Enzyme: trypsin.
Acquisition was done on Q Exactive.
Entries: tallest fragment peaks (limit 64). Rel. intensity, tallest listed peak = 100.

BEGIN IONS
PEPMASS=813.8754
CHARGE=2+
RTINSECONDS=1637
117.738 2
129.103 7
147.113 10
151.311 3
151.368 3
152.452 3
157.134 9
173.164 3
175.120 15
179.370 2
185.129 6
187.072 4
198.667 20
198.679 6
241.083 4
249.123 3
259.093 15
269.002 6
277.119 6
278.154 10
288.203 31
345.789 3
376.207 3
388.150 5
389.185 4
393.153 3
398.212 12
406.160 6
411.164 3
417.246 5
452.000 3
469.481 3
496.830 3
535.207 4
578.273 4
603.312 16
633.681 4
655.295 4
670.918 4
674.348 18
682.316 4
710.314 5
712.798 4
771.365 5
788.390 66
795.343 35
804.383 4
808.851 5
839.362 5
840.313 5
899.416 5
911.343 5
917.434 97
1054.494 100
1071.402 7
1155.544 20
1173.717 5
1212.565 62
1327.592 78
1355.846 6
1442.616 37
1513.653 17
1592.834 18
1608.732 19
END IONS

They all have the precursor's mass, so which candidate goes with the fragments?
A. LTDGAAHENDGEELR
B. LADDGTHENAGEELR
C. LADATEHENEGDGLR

(B)

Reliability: 99%
What each peak is: 1054.49: y9; 917.43: y8; 1327.59: y12; 788.39: y7; 1212.57: y11; 1442.62: y13; 288.20: y2; 1155.54: y10; 674.35: y6; 1513.65: y14; 603.31: y5; 175.12: y1; 259.09: int EE; 157.13: a2; 185.13: b2; 899.42: y8-H2O; 417.25: y3; 710.31: b7; 771.37: y7-NH3; 839.36: b8; 682.32: a7; 187.07: int AD; 655.30: y12-H2O^2; 578.27: y10^2; 241.08: int EE-H2O; 411.16: int DGTH